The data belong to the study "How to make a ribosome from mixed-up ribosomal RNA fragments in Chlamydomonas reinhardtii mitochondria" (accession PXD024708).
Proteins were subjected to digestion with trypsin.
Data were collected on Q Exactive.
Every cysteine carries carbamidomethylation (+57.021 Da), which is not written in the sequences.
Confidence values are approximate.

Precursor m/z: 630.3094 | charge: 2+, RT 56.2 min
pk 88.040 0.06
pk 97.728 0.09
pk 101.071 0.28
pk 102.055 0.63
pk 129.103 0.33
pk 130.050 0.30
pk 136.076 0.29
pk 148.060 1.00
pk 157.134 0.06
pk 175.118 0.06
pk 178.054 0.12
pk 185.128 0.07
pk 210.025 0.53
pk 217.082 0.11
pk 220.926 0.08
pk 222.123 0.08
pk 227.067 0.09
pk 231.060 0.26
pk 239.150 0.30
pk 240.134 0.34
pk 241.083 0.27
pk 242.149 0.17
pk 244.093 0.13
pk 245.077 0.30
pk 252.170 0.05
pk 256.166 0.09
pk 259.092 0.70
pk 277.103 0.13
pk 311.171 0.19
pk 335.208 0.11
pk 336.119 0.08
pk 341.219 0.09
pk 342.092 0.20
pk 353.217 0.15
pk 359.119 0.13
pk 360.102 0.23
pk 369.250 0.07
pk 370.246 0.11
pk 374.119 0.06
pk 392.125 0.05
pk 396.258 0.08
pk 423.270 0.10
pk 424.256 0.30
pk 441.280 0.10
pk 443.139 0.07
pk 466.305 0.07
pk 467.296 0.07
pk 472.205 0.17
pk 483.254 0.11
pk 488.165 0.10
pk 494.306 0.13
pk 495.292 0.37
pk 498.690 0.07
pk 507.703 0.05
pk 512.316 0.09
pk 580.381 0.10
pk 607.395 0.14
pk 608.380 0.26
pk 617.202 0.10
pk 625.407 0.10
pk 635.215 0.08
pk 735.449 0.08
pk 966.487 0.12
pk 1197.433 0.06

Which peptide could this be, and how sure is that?
* QKLAALQDDEE: 99%

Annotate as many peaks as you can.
[(148.060, "y1"), (277.103, "y2"), (392.125, "y3"), (635.215, "y5"), (370.246, "b3"), (441.280, "b4"), (512.316, "b5"), (625.407, "b6"), (130.050, "y1-H2O"), (259.092, "y2-H2O"), (374.119, "y3-H2O"), (617.202, "y5-H2O"), (239.150, "b2-H2O"), (240.134, "b2-NH3"), (353.217, "b3-NH3"), (423.270, "b4-H2O"), (424.256, "b4-NH3"), (494.306, "b5-H2O"), (495.292, "b5-NH3"), (607.395, "b6-H2O"), (608.380, "b6-NH3"), (735.449, "b7-H2O"), (966.487, "b9-NH3"), (483.254, "b9-H2O++"), (101.071, "a1"), (157.134, "int(LA-CO)"), (185.128, "int(LA)"), (217.082, "int(DE-CO)"), (227.067, "int(DE-H2O)"), (231.060, "int(DD)"), (242.149, "int(LQ)"), (244.093, "int(QD)"), (245.077, "int(DE)"), (256.166, "int(LAA)"), (342.092, "int(DDE-H2O)"), (359.119, "int(QDD)"), (360.102, "int(DDE)"), (369.250, "int(LAAL)"), (472.205, "int(LQDD)"), (488.165, "int(QDDE)"), (88.040, "immonium D"), (102.055, "immonium E")]

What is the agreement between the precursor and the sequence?
With a calculated m/z of 630.3093, the error comes to +0.1 ppm.

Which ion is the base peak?
For m/z 148.060, the assignment is y1: the last residue (E), charge 1+.